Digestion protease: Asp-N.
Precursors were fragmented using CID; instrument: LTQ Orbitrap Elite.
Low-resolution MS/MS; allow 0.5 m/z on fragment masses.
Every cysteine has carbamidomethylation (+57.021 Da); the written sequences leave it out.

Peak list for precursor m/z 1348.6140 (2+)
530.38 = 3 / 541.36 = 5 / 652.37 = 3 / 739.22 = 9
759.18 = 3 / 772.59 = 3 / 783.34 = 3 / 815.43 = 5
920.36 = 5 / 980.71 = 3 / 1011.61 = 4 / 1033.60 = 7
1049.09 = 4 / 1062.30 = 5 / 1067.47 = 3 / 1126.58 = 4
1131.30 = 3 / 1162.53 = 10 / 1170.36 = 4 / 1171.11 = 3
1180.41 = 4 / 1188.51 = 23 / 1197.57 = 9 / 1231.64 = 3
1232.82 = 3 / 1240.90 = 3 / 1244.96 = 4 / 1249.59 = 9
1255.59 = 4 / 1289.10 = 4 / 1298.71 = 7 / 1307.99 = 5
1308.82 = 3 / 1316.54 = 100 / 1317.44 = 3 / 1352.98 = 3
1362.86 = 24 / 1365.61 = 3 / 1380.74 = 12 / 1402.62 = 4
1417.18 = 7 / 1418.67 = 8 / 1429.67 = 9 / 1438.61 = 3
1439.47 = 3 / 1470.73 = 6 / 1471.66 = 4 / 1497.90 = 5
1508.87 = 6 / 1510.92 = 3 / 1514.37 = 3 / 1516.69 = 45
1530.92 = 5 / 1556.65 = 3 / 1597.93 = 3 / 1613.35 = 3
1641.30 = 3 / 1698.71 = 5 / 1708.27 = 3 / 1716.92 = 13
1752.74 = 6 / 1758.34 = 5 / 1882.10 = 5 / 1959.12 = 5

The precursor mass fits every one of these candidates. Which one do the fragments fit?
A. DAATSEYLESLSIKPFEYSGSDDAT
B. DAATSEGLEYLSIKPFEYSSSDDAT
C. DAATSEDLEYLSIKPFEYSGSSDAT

Answer: A

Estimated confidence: high
Ions assigned: 1316.54 -> y12; 1516.69 -> y14; 1362.86 -> b13-H2O; 1188.51 -> y11; 1716.92 -> y16; 1380.74 -> b13; 1162.53 -> b11-H2O; 1249.59 -> b12-H2O; 1429.67 -> y13; 1298.71 -> y12-H2O; 1508.87 -> b14; 1752.74 -> b16; 1882.10 -> b17; 815.43 -> y8; 1959.12 -> y18; 1698.71 -> y16-H2O; 1180.41 -> b11; 1255.59 -> y23^2; 1317.44 -> y12 M+1; 1067.47 -> b10; 652.37 -> y7